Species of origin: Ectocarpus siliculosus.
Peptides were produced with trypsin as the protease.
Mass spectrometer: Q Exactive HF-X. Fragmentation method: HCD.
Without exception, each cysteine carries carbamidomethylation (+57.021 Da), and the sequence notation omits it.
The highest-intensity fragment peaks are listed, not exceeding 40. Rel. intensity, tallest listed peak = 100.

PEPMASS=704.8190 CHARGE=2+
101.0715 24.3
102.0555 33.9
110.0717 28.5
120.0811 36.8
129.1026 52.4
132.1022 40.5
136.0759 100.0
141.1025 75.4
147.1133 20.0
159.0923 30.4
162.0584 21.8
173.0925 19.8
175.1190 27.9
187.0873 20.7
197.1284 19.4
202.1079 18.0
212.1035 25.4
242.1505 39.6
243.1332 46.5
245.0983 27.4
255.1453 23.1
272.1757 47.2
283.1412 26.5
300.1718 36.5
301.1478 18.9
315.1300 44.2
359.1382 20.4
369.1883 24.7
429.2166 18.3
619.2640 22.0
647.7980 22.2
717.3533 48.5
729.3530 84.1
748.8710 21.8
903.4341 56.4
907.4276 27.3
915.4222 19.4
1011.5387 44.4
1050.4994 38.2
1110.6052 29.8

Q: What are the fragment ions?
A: 903.4341 is y8 | 717.3533 is y7 | 1050.4994 is y9 | 120.0811 is immonium F | 102.0555 is immonium E | 159.0923 is immonium W | 175.1190 is y1 | 212.1035 is b3 | 647.7980 is y11²⁺ | 359.1382 is b4

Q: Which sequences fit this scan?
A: GGPM[Oxidation]FWADEVGAR - confident

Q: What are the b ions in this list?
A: b3 and b4.

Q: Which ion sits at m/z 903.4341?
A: The ion y8 accounts for m/z 903.4341: the last 8 residues (WADEVGAR), charge 1+.